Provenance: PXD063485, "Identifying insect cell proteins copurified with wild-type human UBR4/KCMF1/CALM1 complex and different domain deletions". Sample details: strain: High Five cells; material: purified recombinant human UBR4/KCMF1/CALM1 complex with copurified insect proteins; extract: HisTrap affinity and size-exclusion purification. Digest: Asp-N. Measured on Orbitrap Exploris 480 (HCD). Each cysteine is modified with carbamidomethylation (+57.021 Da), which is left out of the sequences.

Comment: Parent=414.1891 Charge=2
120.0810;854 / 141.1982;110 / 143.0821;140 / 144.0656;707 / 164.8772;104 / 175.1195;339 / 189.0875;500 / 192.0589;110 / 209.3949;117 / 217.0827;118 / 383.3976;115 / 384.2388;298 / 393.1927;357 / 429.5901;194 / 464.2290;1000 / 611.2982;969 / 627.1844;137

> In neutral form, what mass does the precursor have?
Using (m/z − 1.00728) × 2, the mass is 826.364 Da.

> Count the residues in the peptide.
7 residues in total.

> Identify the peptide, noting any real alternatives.
DTFASMR
Confidence in the match: 99%

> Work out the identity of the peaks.
175.1195 [y1], 393.1927 [y3], 464.2290 [y4], 611.2982 [y5], 217.0827 [b2], 189.0875 [a2], 120.0810 [immonium F]